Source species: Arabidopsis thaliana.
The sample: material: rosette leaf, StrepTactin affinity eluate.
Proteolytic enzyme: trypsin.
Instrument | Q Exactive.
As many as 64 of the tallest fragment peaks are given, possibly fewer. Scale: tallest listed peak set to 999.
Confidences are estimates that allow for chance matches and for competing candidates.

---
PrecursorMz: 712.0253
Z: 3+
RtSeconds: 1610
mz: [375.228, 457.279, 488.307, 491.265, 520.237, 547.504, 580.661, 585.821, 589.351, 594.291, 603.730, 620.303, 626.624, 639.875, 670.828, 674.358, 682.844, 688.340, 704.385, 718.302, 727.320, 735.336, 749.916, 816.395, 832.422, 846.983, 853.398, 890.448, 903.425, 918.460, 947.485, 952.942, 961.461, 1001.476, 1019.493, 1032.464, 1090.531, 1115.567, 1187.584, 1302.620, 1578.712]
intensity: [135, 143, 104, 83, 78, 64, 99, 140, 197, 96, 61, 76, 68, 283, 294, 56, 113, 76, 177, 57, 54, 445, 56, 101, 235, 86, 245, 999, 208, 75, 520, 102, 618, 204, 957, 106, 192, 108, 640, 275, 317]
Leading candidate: LVSQKFEDPAEGEDTLVEK [very strong, 99%]
Modified residues: none
Molecular formula: C93H148N22O35
Theoretical neutral mass: 2133.0477 Da
Mass error: +3.0 ppm
Matched intensity: 65%
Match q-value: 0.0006
Measured neutral mass: 2133.054 Da
Order not shown by the fragments: L1-V2, S3-K5, F6-E7, G12-E13, V17-K19
Fragment ions: y_3 +VEK (375.228), y_4 +L (488.307), y_5 +T (589.351), y_6 +D (704.385), y_8 +GE (890.448), y_9 +E (1019.493), y_10 +A (1090.531), y_11 +P (1187.584), y_11++ (594.291), y_12 +D (1302.620), y_14 +FE (1578.712), y_17++ +SQK (961.461), b_8 (947.485), b_10 +PA (1115.567), y_7-NH3 (816.395), y_9-H2O (1001.476), y_17-NH3++ (952.942), internal SQKF (491.265)